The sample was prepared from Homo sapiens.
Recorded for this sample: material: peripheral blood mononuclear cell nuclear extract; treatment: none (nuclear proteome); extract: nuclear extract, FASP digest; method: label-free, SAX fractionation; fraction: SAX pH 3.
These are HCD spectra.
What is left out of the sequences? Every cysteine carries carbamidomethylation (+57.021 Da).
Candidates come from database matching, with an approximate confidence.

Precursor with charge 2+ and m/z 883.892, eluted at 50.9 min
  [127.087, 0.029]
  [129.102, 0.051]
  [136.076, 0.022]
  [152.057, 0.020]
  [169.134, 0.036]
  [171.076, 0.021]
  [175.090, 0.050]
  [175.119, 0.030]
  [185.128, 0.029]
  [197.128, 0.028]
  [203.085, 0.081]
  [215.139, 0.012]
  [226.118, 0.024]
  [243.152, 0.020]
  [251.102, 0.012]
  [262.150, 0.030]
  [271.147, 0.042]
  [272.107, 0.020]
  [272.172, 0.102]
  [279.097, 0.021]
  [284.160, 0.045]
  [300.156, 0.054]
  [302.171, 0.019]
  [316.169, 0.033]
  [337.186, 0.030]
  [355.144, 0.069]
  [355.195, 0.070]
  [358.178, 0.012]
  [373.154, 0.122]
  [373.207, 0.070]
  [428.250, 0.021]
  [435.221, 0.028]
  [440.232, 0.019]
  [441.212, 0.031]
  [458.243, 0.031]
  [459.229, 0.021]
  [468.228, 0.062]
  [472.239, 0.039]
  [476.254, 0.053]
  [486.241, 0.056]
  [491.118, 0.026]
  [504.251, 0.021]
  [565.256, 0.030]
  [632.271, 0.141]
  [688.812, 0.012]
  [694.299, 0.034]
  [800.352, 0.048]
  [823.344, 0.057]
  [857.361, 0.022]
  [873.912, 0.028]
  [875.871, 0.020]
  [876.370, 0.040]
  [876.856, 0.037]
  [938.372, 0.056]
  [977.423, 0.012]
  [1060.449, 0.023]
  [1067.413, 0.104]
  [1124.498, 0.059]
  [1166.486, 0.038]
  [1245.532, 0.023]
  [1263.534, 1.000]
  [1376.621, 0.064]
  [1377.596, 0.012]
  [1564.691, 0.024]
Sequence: AMSTLPVEDEESSESR (prob. 99%)
Modifications: none | Molecular formula: C70H115N19O32S | Calculated mass: 1765.7676 Da | Protein: General transcription factor II-I (GTF2I, P78347) | Residues: 5-20 | Protein's organism: Homo sapiens
Fragment assignments:
  [127.087, 0.029] "?"
  [129.102, 0.051] "?"
  [136.076, 0.022] "?"
  [152.057, 0.020] "?"
  [169.134, 0.036] "int. PV-CO"
  [171.076, 0.021] "?"
  [175.090, 0.050] "a2"
  [175.119, 0.030] "y1"
  [185.128, 0.029] "?"
  [197.128, 0.028] "int. PV"
  [203.085, 0.081] "b2"
  [215.139, 0.012] "int. TL"
  [226.118, 0.024] "?"
  [243.152, 0.020] "?"
  [251.102, 0.012] "?"
  [262.150, 0.030] "y2"
  [271.147, 0.042] "?"
  [272.107, 0.020] "b3-H2O"
  [272.172, 0.102] "?"
  [279.097, 0.021] "?"
  [284.160, 0.045] "int. STL-H2O"
  [300.156, 0.054] "?"
  [302.171, 0.019] "int. STL"
  [316.169, 0.033] "?"
  [337.186, 0.030] "?"
  [355.144, 0.069] "?"
  [355.195, 0.070] "?"
  [358.178, 0.012] "?"
  [373.154, 0.122] "b4-H2O"
  [373.207, 0.070] "?"
  [428.250, 0.021] "?"
  [435.221, 0.028] "?"
  [440.232, 0.019] "?"
  [441.212, 0.031] "?"
  [458.243, 0.031] "?"
  [459.229, 0.021] "?"
  [468.228, 0.062] "?"
  [472.239, 0.039] "?"
  [476.254, 0.053] "a5"
  [486.241, 0.056] "b5-H2O"
  [491.118, 0.026] "?"
  [504.251, 0.021] "b5"
  [565.256, 0.030] "y5"
  [632.271, 0.141] "y11 2+"
  [688.812, 0.012] "y12 2+"
  [694.299, 0.034] "y6"
  [800.352, 0.048] "?"
  [823.344, 0.057] "y7"
  [857.361, 0.022] "?"
  [873.912, 0.028] "?"
  [875.871, 0.020] "?"
  [876.370, 0.040] "?"
  [876.856, 0.037] "?"
  [938.372, 0.056] "y8"
  [977.423, 0.012] "?"
  [1060.449, 0.023] "?"
  [1067.413, 0.104] "y9"
  [1124.498, 0.059] "?"
  [1166.486, 0.038] "y10"
  [1245.532, 0.023] "y11-H2O"
  [1263.534, 1.000] "y11"
  [1376.621, 0.064] "y12"
  [1377.596, 0.012] "?"
  [1564.691, 0.024] "y14"